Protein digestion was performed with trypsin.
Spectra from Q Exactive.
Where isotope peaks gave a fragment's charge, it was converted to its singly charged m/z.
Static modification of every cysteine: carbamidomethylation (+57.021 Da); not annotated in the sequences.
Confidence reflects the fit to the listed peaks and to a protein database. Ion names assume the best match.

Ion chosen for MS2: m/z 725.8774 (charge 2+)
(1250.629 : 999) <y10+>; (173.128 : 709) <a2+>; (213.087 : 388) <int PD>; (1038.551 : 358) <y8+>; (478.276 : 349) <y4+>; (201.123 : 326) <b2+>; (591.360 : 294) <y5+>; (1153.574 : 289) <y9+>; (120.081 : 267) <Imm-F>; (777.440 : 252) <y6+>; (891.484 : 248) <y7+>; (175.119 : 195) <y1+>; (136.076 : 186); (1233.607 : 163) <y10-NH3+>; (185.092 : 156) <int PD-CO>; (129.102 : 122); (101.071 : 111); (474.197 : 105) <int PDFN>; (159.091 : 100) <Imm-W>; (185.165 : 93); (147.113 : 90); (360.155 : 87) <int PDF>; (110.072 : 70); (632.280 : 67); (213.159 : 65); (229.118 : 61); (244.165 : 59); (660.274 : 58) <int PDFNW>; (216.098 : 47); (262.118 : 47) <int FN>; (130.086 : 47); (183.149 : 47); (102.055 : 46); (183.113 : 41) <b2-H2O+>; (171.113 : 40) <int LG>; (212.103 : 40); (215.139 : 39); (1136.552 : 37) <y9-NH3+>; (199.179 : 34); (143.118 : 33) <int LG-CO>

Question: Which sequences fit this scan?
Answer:
1. TVPDFNWLGFVR [99%]

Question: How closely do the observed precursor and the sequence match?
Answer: m/z (calc) = 725.8775; error = -0.2 ppm.

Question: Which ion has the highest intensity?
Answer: You are looking at y10+ at m/z 1250.629, which corresponds to the last 10 residues (PDFNWLGFVR), charge 1+.

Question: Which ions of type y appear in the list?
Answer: y1, y4, y5, y6, y7, y8, y9 and y10.

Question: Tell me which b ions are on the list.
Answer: b2.